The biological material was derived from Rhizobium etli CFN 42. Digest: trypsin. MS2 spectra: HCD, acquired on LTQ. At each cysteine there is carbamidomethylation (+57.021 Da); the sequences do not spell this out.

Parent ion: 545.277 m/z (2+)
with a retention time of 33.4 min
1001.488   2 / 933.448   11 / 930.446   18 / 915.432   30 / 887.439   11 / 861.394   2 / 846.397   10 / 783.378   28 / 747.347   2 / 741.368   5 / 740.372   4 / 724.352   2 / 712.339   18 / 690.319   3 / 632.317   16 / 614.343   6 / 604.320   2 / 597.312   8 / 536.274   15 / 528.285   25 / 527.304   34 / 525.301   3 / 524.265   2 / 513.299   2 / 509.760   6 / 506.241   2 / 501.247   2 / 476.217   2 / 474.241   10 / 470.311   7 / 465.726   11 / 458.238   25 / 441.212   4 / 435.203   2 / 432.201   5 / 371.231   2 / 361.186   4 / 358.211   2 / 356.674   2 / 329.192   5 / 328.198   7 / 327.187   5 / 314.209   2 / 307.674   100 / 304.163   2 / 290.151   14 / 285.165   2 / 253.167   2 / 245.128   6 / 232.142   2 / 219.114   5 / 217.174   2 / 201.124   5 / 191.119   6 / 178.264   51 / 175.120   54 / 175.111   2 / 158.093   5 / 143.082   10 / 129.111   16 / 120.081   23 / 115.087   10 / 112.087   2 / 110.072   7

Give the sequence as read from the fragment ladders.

At charge 2+, a precursor m/z of 545.277 gives a neutral mass of 1088.539 Da.

y ladder, starting at 19.018 for water plus a proton, read from the C-terminus:
y1 175.120: +156.102 = R
y2 304.163: +129.043 = E
y4 458.238: +154.075 = a mass that would fit G + P
y5 614.343: +156.105 = R
Difference between MH+ and the last y ion: 475.20 = an open gap

b series, read from the N-terminus, beginning at a proton (1.007):
b2 143.082: +142.075 = maybe A + A
b3 290.151: +147.069 = F
b4 361.186: +71.035 = A
b5 476.217: +115.031 = D
b6 632.317: +156.100 = R
b 915.432: +283.115 = a mass that would fit P + W
From the last b ion to the whole peptide (MH+, less water): 156.10 = R

Reading, N- to C-terminus: [142.075]FADR[154.075]ER (unresolved stretches are given as masses).

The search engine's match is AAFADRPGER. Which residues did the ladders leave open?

142.075 = AA (calculated 142.074)
154.075 = PG (calculated 154.074)
Peptide mass: 1088.536 Da (calculated).

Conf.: 99%
Ion assignments:
y5++	307.674
y1	175.120
b9	915.432
y7-NH3	783.378
y4	458.238
imm. F	120.081
b7-NH3	712.339
y8-NH3	930.446
b6	632.317
precursor-H2O++	536.274
b3	290.151
y8-NH3++	465.726
a9	887.439
a2	115.087
b2	143.082
y8++	474.241
y5-NH3	597.312
y5	614.343
internal-AF-CO	191.119
y9++	509.760
internal-AF	219.114
y1-NH3	158.093
y4-NH3	441.212
b4	361.186
b5	476.217
a6	604.320
imm. R-NH3	112.087
y2	304.163
y9-NH3	1001.488
y9-NH3++	501.247
b7-NH3++	356.674